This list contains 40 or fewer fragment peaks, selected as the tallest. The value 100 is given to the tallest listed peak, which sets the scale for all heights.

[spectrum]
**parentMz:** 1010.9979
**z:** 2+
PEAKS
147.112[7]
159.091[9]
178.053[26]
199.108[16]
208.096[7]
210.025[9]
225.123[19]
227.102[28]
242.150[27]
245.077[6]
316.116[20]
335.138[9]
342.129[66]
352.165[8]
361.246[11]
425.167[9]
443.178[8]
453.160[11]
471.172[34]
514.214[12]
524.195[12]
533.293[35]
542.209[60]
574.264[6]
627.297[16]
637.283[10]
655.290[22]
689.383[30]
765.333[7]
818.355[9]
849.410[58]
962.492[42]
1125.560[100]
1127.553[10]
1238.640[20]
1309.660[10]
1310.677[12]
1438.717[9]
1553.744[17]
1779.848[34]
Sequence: IQPEDEAIYIC[Carbamidomethyl]GVGDTIK
Match confidence: 0.99
Alternative assignments: none close
Modifications: carbamidomethylation on C11 | Formula: C88H141N21O31S | Monoisotopic mass: 2019.9823 Da | Mass error: -0.5 ppm | Matched intensity: 76% | Bonds covered: 12 of 17 | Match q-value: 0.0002 | Precursor neutral mass: 2019.981 Da | Residues the ladder does not order: I1-Q2, P3-E4, G12-V13, G14-D15, T16-I17
Fragment matches: 147.11 [y1+], 199.11 [int. PE-CO], 225.12 [b2-NH3+], 227.10 [int. PE], 242.15 [b2+], 245.08 [int. ED], 342.13 [int. PED], 361.25 [y3+], 471.17 [int. PEDE], 533.29 [y5+], 542.21 [int. PEDEA], 655.29 [int. PEDEAI], 689.38 [y7+], 765.33 [b7-H2O+], 849.41 [y8+], 962.49 [y9+], 1125.56 [y10+], 1238.64 [y11+], 1309.66 [y12+], 1438.72 [y13+], 1553.74 [y14+], 1779.85 [y16+]

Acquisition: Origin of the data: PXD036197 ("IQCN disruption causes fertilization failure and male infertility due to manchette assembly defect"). The sample derives from Mus musculus. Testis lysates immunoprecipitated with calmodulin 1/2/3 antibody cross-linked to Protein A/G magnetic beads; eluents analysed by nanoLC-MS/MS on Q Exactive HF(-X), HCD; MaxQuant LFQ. The sample: strain: C57BL/6J; material: testis; time: 8 weeks of age; extract: calmodulin immunoprecipitation eluate. The enzyme used for digestion was trypsin. Spectra were acquired on Q Exactive HF. Note that fragments of known charge are reported as if singly charged.